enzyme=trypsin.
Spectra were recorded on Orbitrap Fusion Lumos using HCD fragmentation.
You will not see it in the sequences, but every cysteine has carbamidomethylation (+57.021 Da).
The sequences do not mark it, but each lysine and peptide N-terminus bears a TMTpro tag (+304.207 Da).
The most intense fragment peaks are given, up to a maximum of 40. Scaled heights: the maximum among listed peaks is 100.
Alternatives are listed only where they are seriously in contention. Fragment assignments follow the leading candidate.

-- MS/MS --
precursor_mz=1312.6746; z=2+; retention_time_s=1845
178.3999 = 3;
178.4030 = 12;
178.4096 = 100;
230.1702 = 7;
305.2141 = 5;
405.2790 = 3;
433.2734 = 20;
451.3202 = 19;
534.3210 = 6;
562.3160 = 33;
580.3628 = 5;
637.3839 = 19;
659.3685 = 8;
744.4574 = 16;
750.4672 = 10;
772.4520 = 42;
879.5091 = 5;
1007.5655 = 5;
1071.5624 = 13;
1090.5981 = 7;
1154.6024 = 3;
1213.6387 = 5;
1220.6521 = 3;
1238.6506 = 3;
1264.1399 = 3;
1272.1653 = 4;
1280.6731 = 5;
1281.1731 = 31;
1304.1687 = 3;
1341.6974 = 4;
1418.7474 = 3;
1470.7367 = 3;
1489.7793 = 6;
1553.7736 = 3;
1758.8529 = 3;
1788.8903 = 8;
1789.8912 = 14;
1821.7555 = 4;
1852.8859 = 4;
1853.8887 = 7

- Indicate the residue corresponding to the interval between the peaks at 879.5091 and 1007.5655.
  The step is 128.0564; glutamine (Q) has residue mass 128.0586 and matches it.

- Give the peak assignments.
  intact tag (305.21), a1 (405.28), b1 (433.27), y1 (451.32), a2 (534.32), b2 (562.32), y2 (580.36), y3 (637.38), b3 (659.37), a4 (744.46), y4 (750.47), b4 (772.45), y5 (879.51), y6 (1007.57), b7 (1071.56), y7 (1154.60), b9 (1213.64), precursor-64^2 (1280.67), precursor-17^2 (1304.17), b10 (1341.70), y10-64 (1418.75), b11 (1470.74), y11-64 (1489.78), y11 (1553.77), y14-64 (1788.89), y14-64 iso1 (1789.89), y14 (1852.89), y14 iso1 (1853.89)

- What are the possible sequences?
  QEPIPSDAAQEM[+15.9949]QELGEK [99%]

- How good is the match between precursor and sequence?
  From the calculated m/z, 1312.6721, an error of +1.9 ppm follows.